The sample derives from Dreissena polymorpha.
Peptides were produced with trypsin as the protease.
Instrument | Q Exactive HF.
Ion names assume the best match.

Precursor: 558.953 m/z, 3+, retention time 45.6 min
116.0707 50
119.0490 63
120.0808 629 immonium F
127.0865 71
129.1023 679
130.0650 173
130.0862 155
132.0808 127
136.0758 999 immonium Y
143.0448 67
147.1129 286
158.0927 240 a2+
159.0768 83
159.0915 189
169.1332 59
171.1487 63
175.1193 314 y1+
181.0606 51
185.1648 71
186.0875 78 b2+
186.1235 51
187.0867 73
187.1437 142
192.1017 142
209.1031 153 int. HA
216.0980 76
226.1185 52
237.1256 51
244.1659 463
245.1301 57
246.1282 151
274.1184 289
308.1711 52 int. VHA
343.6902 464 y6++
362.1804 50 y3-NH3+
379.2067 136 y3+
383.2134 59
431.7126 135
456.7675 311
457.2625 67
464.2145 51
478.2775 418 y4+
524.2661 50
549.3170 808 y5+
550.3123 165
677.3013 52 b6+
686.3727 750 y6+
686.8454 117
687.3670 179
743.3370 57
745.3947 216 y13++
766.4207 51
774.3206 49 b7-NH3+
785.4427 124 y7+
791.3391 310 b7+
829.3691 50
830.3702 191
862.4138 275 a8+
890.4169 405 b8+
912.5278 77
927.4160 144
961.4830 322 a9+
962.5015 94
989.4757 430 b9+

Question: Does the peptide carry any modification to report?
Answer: No modification to report.

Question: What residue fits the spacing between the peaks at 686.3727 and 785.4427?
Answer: That is a gap of 99.0700, so it matches valine (V) (residue mass 99.0684).

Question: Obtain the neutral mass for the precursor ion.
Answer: It is 1673.837 Da, since (m/z − 1.00728) × 3 gives that value.

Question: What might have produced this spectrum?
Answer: NAGYRDNVVHAVFGR 99%

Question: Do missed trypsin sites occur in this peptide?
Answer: 1 missed: after R5.

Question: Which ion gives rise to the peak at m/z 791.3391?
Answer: Assignment for m/z 791.3391: b7+, i.e. the first 7 residues (NAGYRDN), charge 1+.

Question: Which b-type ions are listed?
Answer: b2, b6, b7, b8 and b9.